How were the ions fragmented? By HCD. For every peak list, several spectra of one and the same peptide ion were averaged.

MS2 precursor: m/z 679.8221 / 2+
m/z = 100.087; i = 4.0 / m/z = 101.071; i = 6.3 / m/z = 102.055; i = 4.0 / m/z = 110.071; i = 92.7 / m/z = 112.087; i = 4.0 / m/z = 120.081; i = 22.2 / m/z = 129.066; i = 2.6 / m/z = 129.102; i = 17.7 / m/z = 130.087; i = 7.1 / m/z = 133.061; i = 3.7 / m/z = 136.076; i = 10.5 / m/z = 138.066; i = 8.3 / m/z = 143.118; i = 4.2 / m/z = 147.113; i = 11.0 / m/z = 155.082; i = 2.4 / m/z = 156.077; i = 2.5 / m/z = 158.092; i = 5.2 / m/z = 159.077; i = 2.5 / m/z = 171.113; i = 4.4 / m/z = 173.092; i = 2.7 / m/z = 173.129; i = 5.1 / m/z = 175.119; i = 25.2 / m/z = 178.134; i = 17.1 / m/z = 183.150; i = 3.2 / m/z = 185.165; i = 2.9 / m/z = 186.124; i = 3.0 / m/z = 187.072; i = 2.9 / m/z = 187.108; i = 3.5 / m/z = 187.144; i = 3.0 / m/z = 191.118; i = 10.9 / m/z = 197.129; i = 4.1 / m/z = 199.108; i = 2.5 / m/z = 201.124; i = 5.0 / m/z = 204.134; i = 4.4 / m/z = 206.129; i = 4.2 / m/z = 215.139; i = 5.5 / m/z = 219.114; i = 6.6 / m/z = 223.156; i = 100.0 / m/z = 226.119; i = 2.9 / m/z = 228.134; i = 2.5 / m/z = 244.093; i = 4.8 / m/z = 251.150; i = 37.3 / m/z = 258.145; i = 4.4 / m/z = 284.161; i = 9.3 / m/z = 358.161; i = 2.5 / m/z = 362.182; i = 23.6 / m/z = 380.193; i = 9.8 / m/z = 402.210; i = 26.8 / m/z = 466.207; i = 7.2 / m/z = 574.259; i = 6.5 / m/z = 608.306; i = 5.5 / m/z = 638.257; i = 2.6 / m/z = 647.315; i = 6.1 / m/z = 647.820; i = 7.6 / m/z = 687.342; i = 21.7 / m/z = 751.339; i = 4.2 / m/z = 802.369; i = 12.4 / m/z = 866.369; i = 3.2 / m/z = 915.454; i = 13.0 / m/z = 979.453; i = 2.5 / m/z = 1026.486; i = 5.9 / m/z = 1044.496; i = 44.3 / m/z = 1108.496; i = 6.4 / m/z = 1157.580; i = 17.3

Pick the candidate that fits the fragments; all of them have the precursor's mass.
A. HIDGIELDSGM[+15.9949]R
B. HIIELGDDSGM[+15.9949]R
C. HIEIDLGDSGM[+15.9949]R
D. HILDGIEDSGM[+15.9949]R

HIEIDLGDSGM[+15.9949]R, option C.

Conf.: confident
Fragment matches: a2 (223.156) | imm. H (110.071) | y10-CH4SO (1044.496) | b2 (251.150) | y4-CH4SO (402.210) | y1 (175.119) | b3-H2O (362.182) | y7-CH4SO (687.342) | y11-CH4SO (1157.580) | y9-CH4SO (915.454) | y8-CH4SO (802.369) | b3 (380.193) | parent-CH4SO 2+ (647.820) | y4 (466.207) | y6-CH4SO (574.259) | y10 (1108.496) | b5 (608.306) | y1-NH3 (158.092) | int(LG) (171.113) | y7 (751.339) | int(LG-CO) (143.118) | imm. R-NH3 (112.087) | imm. E (102.055) | y8 (866.369) | y6 (638.257) | y9 (979.453) | int(EID) (358.161)